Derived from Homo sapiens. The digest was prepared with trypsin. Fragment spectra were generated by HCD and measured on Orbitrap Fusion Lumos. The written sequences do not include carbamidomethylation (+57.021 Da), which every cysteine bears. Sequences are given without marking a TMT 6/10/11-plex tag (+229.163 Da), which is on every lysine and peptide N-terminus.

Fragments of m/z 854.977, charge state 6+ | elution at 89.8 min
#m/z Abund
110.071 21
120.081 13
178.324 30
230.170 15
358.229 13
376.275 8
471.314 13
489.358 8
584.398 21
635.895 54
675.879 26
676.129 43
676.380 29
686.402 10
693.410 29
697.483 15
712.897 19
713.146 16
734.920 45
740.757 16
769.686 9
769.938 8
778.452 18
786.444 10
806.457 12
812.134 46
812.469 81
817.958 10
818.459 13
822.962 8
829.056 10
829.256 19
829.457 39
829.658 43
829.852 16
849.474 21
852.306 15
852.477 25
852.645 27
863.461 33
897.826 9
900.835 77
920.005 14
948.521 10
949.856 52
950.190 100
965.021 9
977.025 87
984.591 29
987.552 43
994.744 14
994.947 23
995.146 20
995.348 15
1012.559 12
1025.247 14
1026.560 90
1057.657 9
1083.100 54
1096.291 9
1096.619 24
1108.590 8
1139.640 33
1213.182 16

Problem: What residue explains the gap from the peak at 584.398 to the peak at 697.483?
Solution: The difference is 113.085, which corresponds to leucine or isoleucine (L/I), residue mass 113.084.

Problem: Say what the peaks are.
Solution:
- 376.275: y1 +K
- 489.358: y2 +I
- 1057.657: y7
- 635.895: y9^2 +GR
- 693.410: y10^2 +D
- 786.444: y12^2 +AD
- 686.402: y14^3 +QK
- 740.757: y15^3 +Y
- 778.452: y16^3 +L
- 812.134: y17^3 +T
- 900.835: y19^3 +HE
- 949.856: y20^3 +F
- 987.552: y21^3 +L
- 1025.247: y22^3 +I
- 1096.291: y25^3 +GGV
- 358.229: b1 +Q
- 471.314: b2 +L
- 584.398: b3 +L
- 697.483: b4 +L
- 984.591: b7 +TAD
- 734.920: b11^2
- 863.461: b13^2 +PC
- 920.005: b14^2 +I
- 948.521: b15^2 +G
- 977.025: b16^2 +G
- 1026.560: b17^2 +V
- 1083.100: b18^2 +I
- 1139.640: b19^2 +L
- 1213.182: b20^2 +F
- 897.826: b22^3 +HE
- 110.071: immonium H
- 120.081: immonium F
- 230.170: whole tag
- 812.469: y17^3+i
- 950.190: y20^3+i
- 1096.619: y25^3+i

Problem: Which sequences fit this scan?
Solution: QLLLTADDRVNPCIGGVILFHETLYQKADDGRPFPQVIK
Estimated confidence: secure

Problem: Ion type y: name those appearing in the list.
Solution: y1, y2, y7, y9, y10, y12, y14, y15, y16, y17, y19, y20, y21, y22 and y25.

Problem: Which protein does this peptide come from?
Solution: Fructose-bisphosphate aldolase A (ALDOA, P04075), residues 61 to 99.

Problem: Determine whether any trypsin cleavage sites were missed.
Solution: 2 found, after R9 and K27.